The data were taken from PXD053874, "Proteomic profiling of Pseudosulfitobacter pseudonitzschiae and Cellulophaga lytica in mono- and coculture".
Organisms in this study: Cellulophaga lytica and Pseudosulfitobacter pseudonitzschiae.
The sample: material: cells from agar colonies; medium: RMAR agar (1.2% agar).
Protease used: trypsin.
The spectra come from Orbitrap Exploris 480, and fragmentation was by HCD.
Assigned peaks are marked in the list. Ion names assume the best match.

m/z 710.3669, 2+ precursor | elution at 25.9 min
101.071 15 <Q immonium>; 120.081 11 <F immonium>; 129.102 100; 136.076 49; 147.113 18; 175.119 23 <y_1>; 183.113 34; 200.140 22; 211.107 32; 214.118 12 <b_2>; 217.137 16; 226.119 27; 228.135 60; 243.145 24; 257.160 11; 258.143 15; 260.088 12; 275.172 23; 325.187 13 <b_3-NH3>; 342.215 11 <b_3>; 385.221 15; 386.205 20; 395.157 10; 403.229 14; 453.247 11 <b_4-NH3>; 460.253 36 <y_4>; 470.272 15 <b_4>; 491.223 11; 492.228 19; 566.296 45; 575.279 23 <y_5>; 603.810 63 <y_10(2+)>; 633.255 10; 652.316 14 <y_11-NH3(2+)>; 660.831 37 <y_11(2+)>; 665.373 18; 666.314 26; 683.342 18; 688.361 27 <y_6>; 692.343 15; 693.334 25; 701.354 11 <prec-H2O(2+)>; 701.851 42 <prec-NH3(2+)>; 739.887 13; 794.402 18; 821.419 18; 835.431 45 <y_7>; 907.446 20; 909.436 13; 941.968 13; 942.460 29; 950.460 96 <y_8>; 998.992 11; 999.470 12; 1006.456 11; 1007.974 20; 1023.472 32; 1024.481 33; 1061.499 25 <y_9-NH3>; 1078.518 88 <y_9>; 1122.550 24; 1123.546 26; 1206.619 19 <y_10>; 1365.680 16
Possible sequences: {"VNKQDFLDAVDR": "99%"}
Monoisotopic mass: 1418.7154 Da
Error: +2.7 ppm
Bond coverage: 9 of 11
Neutral mass: 1418.719 Da